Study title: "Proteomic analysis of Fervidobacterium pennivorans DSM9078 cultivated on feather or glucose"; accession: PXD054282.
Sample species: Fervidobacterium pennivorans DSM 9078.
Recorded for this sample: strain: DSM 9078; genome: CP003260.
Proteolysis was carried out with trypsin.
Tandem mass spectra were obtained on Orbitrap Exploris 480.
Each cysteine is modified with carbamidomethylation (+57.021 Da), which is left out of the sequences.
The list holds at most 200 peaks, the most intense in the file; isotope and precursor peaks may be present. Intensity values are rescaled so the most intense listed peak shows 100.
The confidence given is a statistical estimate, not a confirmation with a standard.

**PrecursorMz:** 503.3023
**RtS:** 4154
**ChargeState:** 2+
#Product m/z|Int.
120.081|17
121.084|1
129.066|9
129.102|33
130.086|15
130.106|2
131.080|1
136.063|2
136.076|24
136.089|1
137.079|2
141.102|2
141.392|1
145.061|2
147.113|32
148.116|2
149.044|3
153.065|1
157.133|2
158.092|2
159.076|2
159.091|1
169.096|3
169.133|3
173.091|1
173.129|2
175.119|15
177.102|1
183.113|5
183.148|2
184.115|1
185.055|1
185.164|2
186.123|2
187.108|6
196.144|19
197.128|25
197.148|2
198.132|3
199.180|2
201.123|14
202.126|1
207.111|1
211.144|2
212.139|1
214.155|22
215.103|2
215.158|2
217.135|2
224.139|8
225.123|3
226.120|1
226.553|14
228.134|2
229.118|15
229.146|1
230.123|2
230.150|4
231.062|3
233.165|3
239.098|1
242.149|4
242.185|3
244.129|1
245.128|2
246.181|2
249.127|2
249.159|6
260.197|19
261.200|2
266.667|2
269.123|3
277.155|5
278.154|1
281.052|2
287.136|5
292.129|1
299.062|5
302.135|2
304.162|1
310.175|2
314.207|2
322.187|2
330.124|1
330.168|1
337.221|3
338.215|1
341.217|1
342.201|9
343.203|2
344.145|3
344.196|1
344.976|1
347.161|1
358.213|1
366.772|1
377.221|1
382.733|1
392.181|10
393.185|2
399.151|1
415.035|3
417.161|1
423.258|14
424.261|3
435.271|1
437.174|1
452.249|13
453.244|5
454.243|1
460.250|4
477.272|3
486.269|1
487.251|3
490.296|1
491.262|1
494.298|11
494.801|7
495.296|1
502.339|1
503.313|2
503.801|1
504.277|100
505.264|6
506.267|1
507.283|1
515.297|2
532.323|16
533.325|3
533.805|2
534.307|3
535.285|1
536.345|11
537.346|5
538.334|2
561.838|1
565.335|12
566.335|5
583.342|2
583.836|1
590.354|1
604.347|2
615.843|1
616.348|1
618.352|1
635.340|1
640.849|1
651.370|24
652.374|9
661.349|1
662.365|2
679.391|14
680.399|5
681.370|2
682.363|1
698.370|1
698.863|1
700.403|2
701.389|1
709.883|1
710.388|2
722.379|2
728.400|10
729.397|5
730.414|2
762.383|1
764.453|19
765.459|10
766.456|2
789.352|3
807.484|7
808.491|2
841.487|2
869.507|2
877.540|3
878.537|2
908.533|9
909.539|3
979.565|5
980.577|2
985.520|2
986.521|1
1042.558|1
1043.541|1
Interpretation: QIIDIYLK (prob. 0.99)
Mods: none
Matched intensity: 42%
Backbone bonds with an ion: 7 of 7
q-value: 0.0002
Species: Fervidobacterium pennivorans
Measured neutral mass: 1004.590 Da
Residues whose order the peaks leave open: none
Assigned peaks: 129.102 = y1-H2O+, 130.086 = y1-NH3+, 130.106 = y1-H2O+ isotope, 136.076 = imm. Y, 137.079 = imm. Y isotope, 147.113 = y1+, 148.116 = y1+ isotope, 214.155 = a2+, 215.158 = a2+ isotope, 224.139 = b2-H2O+, 225.123 = b2-NH3+, 242.149 = b2+, 242.185 = y2-H2O+, 260.197 = y2+, 261.200 = y2+ isotope, 337.221 = b3-H2O+, 342.201 = internal IID, 343.203 = internal IID isotope, 382.733 = y6++, 392.181 = internal DIY, 393.185 = internal DIY isotope, 423.258 = y3+, 424.261 = y3+ isotope, 452.249 = b4-H2O+, 494.298 = prec-H2O++, 494.801 = prec-H2O++ isotope, 505.264 = internal IDIY, 506.267 = internal IDIY isotope, 536.345 = y4+, 537.346 = y4+ isotope, 565.335 = b5-H2O+, 566.335 = b5-H2O+ isotope, 583.342 = b5+, 651.370 = y5+, 652.374 = y5+ isotope, 728.400 = b6-H2O+, 729.397 = b6-H2O+ isotope, 764.453 = y6+, 765.459 = y6+ isotope, 766.456 = y6+ 2nd isotope, 841.487 = b7-H2O+, 877.540 = y7+, 878.537 = y7+ isotope
Looks chimeric with: LDDVSATKFPIFR, 3+, precursor 503.61. Ions: 175.119 = y1+, 229.118 = b2+, 322.187 = y2+, 344.145 = b3+, 435.271 = y3+, 532.323 = y4+, 679.391 = y5+, 807.484 = y6+, 908.533 = y7+, 979.565 = y8+